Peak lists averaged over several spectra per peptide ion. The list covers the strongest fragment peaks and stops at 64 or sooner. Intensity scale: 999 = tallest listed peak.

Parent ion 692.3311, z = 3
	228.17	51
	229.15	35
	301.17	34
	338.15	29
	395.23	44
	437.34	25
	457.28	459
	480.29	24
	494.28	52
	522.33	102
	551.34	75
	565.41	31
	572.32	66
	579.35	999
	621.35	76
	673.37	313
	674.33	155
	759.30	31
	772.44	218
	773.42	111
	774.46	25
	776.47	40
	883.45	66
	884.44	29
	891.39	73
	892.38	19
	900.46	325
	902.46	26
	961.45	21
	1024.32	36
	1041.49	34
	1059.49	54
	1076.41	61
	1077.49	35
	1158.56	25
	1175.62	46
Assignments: 457.28 = y4; 572.32 = y5 +D; 673.37 = y6 +T; 772.44 = y7 +V; 900.46 = y8 +Q; 776.47 = b7; 891.39 = b8 +D; 1076.41 = b10 +GQ; 1175.62 = b11 +V; 883.45 = y8-NH3; 759.30 = b7-NH3; 1059.49 = b10-NH3; 1158.56 = b11-NH3; 579.35 = b11-H2O++; 301.17 = a3; 674.33 = y6 isotope; 773.42 = y7 isotope; 884.44 = y8-NH3 isotope; 892.38 = b8 isotope; 1077.49 = b10 isotope
Candidate: LTNN(deam)GQFDGQVQVTDPQGR
How sure: moderate, 75%
Competing matches: LTN(deam)NGQFDGQVQVTDPQGR - very weak, 15%
Same sequence; the site is what is uncertain.
Species: Escherichia coli

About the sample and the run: Species: Escherichia coli. Fragmentation: HCD. Fragments were measured at unit resolution, so match them within 0.5 m/z.